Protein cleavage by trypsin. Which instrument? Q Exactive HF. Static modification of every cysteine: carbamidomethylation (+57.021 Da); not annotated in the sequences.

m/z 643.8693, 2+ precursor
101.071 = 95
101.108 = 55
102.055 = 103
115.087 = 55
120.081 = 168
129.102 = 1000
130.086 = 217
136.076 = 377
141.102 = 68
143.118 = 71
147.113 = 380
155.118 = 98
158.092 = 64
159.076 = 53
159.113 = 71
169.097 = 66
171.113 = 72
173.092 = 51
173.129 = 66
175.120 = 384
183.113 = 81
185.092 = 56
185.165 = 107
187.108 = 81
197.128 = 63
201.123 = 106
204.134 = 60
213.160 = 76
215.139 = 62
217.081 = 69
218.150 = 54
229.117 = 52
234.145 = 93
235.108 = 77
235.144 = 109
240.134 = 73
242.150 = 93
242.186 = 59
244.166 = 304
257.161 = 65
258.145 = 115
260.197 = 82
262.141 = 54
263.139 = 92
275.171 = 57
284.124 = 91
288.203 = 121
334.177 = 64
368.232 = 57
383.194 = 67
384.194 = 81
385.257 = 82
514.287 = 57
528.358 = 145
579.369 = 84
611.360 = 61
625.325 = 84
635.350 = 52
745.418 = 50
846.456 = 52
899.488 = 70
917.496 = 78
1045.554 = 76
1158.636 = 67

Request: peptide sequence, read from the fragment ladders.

The precursor is at m/z 643.8693, its charge is 2+, and its neutral mass is 1285.724 Da.

The y series is read from the C-terminus and starts from water plus a proton (19.018):
y1 147.113: +128.095 = K
y2 275.171: +128.058 = Q
y 745.418: +470.247 = a stretch that the mass alone does not identify
y 846.456: +101.038 = T
y 917.496: +71.040 = A
y 1045.554: +128.058 = Q
y 1158.636: +113.082 = L/I
From the end of the y ladder to the whole peptide (MH+): 128.10 = K

b ladder (N-terminus first), start = proton (1.007):
b2 242.186: +241.179 = tentatively K + L/I, order unknown
b 899.488: +657.302 = a stretch that the mass alone does not identify
Delta mass, final b ion to full peptide (MH+ minus water): 369.23 = a stretch that the mass alone does not identify

The complement of y 745.418 lies 357.17 from b 899.488: a stretch that the mass alone does not identify
The complement of y 275.171 lies 113.08 from b 899.488: L/I

These singly charged ions give only part of the sequence: KLQAT[357.17]LQK. L is written for L/I.

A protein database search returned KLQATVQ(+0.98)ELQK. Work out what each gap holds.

Gap 357.17 -> VQ(+0.98)E (357.154)
The peptide's calculated mass is 1285.724 Da.

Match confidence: 95%
Labelled peaks: 147.113 is y1 | 275.171 is y2 | 745.418 is y6 | 846.456 is y7 | 917.496 is y8 | 1045.554 is y9 | 1158.636 is y10 | 242.186 is b2 | 899.488 is b8 | 129.102 is y1-H2O | 130.086 is y1-NH3 | 257.161 is y2-H2O | 258.145 is y2-NH3 | 101.108 is a1 | 635.350 is precursor-NH3++ | 101.071 is imm Q | 102.055 is imm E